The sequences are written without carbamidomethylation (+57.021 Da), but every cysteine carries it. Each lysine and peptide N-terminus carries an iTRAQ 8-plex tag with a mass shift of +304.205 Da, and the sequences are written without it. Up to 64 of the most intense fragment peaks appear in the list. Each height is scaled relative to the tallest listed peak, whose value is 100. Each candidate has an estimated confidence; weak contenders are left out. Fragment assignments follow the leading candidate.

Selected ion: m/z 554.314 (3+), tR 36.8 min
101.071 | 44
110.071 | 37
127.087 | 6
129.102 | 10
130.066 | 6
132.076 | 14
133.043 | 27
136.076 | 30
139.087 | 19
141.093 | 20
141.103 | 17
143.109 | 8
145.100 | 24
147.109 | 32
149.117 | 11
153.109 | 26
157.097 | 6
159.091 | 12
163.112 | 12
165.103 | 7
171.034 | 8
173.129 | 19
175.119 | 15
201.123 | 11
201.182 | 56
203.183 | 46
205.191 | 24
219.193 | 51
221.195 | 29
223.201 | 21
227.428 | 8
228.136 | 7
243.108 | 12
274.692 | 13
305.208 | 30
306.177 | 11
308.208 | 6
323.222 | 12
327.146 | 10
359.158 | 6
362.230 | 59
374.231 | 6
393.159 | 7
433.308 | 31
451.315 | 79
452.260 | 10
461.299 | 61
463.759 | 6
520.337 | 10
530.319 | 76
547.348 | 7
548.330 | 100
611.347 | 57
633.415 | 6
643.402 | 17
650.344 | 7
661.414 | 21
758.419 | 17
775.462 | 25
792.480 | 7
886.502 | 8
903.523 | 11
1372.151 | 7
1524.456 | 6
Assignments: y1 +K at 451.32; y2 +C at 611.35; y2^2+ at 306.18; y3 +F at 758.42; y8^2+ at 650.34; b1 +G at 362.23; b2 +V at 461.30; b3 +S at 548.33; b4 +I at 661.41; b5 +N at 775.46; b6 +Q at 903.52; b3-18 at 530.32; b4-18 at 643.40; b6-17 at 886.50; a2 at 433.31; a3 at 520.34; a4 at 633.42; internal-SI-28 at 173.13; internal-SI at 201.12; internal-NQ at 243.11; immonium Q at 101.07; immonium C(cam) at 133.04; tag ion at 305.21
Proposed sequence: GVSINQFCK [0.99]
Matched intensity: 53%
Backbone bonds with an ion: 8 of 8
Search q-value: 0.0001
Measured neutral mass: 1659.920 Da

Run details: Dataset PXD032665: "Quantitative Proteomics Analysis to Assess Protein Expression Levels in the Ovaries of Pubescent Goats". Source organism: Capra hircus. Recorded for this sample: strain: Anhui white goat; material: ovary; itraq mix: prepubertal and pubertal ovaries. Digestion enzyme: trypsin. The data come from Q Exactive HF.